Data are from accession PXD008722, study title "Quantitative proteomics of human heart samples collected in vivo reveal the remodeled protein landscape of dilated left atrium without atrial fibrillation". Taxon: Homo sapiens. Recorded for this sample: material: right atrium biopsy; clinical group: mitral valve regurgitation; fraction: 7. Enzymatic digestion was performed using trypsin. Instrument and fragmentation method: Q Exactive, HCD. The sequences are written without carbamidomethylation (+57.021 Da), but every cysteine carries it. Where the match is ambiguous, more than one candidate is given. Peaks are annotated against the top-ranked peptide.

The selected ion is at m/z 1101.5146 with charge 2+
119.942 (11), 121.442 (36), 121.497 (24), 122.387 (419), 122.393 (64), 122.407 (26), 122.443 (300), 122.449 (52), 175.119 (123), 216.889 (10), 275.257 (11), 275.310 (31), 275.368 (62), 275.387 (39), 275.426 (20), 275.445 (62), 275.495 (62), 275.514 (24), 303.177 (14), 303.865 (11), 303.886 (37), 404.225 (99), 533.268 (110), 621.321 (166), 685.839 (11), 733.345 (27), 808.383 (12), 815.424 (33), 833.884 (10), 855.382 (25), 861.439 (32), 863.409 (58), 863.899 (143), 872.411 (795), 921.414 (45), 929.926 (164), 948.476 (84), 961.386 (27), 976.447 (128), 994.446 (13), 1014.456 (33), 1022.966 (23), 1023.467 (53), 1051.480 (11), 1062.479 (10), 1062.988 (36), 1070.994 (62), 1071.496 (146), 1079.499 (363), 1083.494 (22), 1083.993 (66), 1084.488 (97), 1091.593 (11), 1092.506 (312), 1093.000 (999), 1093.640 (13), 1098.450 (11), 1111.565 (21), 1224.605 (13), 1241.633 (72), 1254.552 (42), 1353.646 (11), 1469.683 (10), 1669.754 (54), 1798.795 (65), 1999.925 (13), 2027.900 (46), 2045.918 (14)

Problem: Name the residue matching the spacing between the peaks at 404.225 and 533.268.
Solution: Gap: 129.043 | Match: glutamate (E) | Residue mass: 129.043

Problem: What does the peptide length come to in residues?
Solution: Its length is 18 residues.

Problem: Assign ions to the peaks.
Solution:
175.119	y1
303.177	y2
404.225	y3
533.268	y4
733.345	y6
861.439	y7
948.476	y8
1241.633	y10
621.321	y10²⁺
685.839	y11²⁺
808.383	y13²⁺
872.411	y14²⁺
929.926	y15²⁺
994.446	y16²⁺
961.386	b8
1098.450	b9
1254.552	b10
1469.683	b12
1669.754	b14
1798.795	b15
2027.900	b17
1014.456	b17²⁺
1224.605	y10-NH3
1353.646	y11-NH3
863.409	y14-H2O²⁺
863.899	y14-NH3²⁺
921.414	y15-NH3²⁺
1092.506	p-H2O²⁺
1093.000	p-NH3²⁺

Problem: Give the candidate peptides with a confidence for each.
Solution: TLEDQMNEHRSKAEETQR (firm)

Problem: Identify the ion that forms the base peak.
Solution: m/z 1093.000 is assigned as p-NH3²⁺, that is, the whole peptide after loss of ammonia.